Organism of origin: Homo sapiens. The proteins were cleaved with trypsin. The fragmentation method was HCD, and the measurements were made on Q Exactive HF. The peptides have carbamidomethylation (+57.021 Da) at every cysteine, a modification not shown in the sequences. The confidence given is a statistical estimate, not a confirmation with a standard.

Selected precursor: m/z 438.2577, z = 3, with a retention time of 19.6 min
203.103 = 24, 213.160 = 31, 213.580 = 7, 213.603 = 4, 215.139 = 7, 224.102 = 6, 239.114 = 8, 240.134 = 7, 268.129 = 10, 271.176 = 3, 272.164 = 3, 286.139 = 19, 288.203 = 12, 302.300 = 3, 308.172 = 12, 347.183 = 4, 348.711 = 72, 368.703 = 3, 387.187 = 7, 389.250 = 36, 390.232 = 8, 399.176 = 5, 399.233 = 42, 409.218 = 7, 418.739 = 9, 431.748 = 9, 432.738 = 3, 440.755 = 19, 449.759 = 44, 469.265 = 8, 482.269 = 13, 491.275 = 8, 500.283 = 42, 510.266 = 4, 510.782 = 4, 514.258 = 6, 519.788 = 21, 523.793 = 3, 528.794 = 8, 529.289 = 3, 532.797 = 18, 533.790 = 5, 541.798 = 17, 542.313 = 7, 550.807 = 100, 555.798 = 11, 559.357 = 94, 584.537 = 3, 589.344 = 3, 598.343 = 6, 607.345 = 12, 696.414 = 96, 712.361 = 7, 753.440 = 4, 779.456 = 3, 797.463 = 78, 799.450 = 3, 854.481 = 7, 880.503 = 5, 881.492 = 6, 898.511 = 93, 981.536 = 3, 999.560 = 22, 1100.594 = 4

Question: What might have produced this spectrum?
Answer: IVTTTTHK[Acetyl]TLR
Confidence in the match: confident
Close rivals: none in contention

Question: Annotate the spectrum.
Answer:
m/z 288.203: y2
m/z 389.250: y3
m/z 559.357: y4
m/z 696.414: y5
m/z 348.711: y5^2+
m/z 797.463: y6
m/z 399.233: y6^2+
m/z 898.511: y7
m/z 449.759: y7^2+
m/z 999.560: y8
m/z 500.283: y8^2+
m/z 550.807: y9^2+
m/z 213.160: b2
m/z 271.176: y2-17
m/z 779.456: y6-18
m/z 390.232: y6-18^2+
m/z 880.503: y7-18
m/z 881.492: y7-17
m/z 440.755: y7-18^2+
m/z 491.275: y8-18^2+
m/z 541.798: y9-18^2+
m/z 368.703: b7-18^2+
m/z 203.103: internal TT
m/z 215.139: internal TL
m/z 239.114: internal TH
m/z 308.172: internal HK[Acetyl]
m/z 409.218: internal THK[Acetyl]
m/z 510.266: internal TTHK[Acetyl]

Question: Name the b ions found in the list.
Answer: b2.